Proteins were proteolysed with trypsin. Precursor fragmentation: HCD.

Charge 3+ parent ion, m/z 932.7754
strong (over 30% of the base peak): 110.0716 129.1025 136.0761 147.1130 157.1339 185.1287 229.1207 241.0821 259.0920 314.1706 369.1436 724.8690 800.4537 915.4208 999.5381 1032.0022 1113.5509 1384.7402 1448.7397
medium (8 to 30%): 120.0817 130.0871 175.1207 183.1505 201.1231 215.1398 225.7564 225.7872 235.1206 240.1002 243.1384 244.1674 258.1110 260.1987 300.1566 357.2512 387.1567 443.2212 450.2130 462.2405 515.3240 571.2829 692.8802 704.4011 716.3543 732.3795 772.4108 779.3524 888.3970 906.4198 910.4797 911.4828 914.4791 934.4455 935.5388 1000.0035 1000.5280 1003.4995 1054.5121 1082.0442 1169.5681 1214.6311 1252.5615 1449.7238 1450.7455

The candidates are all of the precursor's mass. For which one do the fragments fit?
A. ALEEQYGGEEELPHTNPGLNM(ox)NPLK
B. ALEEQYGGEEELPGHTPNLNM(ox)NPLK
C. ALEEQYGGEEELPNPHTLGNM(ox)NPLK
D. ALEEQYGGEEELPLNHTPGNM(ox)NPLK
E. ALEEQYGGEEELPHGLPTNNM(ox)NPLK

Choice A, ALEEQYGGEEELPHTNPGLNM(ox)NPLK. b and y ion matches: 15 for A, 12 for B, 12 for C, 12 for D and 13 for E.

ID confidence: 99%
Fragment annotation:
110.0716: immonium H
129.1025: y1-H2O
130.0871: y1-NH3
136.0761: immonium Y
147.1130: y1
157.1339: a2
185.1287: b2
235.1206: int. PH
240.1002: int. EQ-H2O
241.0821: int. EE-H2O
258.1110: int. EQ
259.0920: int. EE
260.1987: y2
314.1706: b3
357.2512: y3
443.2212: b4
450.2130: int. PHTN
571.2829: b5
716.3543: y13-NH3++
724.8690: y13++
732.3795: y6
772.4108: y14-H2O++
935.5388: y9-CH4SO
999.5381: y9
1000.0035: y19-CH4SO++
1003.4995: y18++
1032.0022: y19++
1113.5509: y10
1214.6311: y11
1384.7402: y13-CH4SO
1448.7397: y13